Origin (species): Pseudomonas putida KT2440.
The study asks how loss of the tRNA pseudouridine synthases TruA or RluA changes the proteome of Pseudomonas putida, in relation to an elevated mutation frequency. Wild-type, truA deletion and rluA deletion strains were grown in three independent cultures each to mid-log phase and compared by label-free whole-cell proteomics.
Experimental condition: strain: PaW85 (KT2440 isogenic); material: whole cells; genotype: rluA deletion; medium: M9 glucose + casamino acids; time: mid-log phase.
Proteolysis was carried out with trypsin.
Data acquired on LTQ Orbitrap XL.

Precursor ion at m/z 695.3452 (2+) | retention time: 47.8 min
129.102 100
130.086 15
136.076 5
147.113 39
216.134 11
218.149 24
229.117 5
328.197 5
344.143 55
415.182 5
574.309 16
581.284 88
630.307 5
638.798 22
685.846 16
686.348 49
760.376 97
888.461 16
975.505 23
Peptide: LDDASKADLDQAK (70%); alternatively LDDASKADIDQAK (25%)
Leucine and isoleucine cannot be told apart here.
Peak assignments (first sequence):
- y(1), 147.11
- y(2), 218.15
- y(5), 574.31
- y(7), 760.38
- y(8), 888.46
- y(9), 975.51
- y(11)++, 581.28
- y(12)++, 638.80
- b(2), 229.12
- b(3), 344.14
- b(4), 415.18
- b(6), 630.31
- y(1)-H2O, 129.10
- y(1)-NH3, 130.09
- y(3)-H2O, 328.20
- prec-H2O++, 686.35
- int(SK), 216.13